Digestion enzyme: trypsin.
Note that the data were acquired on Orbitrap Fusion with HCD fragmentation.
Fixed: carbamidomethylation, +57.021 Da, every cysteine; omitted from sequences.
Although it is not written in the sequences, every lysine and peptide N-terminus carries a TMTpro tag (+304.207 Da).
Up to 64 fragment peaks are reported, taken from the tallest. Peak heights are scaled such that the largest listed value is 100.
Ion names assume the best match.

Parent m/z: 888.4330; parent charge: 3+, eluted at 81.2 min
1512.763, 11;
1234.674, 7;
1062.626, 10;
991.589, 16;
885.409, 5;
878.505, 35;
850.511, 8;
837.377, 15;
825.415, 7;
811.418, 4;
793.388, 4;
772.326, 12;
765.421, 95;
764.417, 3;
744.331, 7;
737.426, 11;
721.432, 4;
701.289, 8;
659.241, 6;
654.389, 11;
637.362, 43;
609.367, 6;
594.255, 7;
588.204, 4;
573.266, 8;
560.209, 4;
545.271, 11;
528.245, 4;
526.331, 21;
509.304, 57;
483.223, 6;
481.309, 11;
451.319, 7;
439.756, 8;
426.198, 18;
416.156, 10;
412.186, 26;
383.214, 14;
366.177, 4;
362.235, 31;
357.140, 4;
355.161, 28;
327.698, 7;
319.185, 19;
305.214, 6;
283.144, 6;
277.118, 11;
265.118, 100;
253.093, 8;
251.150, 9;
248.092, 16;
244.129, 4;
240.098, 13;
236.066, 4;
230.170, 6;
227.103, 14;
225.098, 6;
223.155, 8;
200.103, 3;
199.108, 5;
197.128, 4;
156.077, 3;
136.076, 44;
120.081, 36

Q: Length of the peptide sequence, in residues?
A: Its length is 20 residues.

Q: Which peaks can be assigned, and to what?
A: 265.118: y2-64, 765.421: b4, 509.304: b2, 136.076: immonium Y, 637.362: b3, 120.081: immonium F, 878.505: b5, 362.235: b1, 355.161: int(PEQ), 412.186: y3-64, 426.198: int(PEQA), 991.589: b6, 837.377: y7-64, 227.103: int(PE), 1512.763: b11, 481.309: a2, 737.426: a4, 1062.626: b7, 416.156: int(YDH), 251.150: int(HL), 253.093: int(DH), 223.155: int(HL-28), 850.511: a5, 573.266: int(PEQAF), 825.415: b12^2, 1234.674: b9, 609.367: a3, 305.214: whole tag, 483.223: y4-64, 225.098: int(DH-28), 199.108: int(PE-28), 366.177: int(DHL), 200.103: int(QA)

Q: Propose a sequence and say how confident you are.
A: GFQQILAGDYDHLPEQAFYM[+15.9949] - very likely

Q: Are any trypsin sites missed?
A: None.